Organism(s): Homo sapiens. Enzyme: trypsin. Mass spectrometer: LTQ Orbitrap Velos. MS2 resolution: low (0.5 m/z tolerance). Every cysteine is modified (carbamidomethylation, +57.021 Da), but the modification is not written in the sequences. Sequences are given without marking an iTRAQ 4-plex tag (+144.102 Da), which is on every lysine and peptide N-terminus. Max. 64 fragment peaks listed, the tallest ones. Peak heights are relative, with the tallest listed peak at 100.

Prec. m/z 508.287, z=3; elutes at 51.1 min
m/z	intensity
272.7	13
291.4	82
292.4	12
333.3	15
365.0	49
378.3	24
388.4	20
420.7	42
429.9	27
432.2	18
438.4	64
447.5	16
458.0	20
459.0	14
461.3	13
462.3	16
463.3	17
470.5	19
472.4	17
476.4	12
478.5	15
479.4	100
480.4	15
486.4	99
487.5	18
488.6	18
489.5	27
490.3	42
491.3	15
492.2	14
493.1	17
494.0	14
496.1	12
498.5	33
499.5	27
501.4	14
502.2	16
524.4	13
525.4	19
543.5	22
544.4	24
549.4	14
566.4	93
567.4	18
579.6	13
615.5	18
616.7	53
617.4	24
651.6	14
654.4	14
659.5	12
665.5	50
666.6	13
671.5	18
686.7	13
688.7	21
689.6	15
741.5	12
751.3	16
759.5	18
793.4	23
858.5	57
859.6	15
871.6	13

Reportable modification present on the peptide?
None to report.

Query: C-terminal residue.
K (lysine).

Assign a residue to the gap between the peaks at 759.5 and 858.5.
The separation is 99.0, consistent with valine (V) at residue mass 99.1.

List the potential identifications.
#1 VAGQDGSVVQFK	near certain, 99%

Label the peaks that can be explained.
- y1, 291.4
- b8-18^2, 420.7
- b8^2, 429.9
- y2, 438.4
- a4, 472.4
- b9^2, 479.4
- b10^2, 543.5
- y3-17, 549.4
- y3, 566.4
- y3 iso1, 567.4
- b11^2, 616.7
- b6-18, 654.4
- y4, 665.5
- y4 iso1, 666.6
- b7, 759.5
- b8, 858.5
- b8 iso1, 859.6

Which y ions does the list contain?
y1, y2, y3 and y4.

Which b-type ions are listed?
b7, b8, b9, b10 and b11.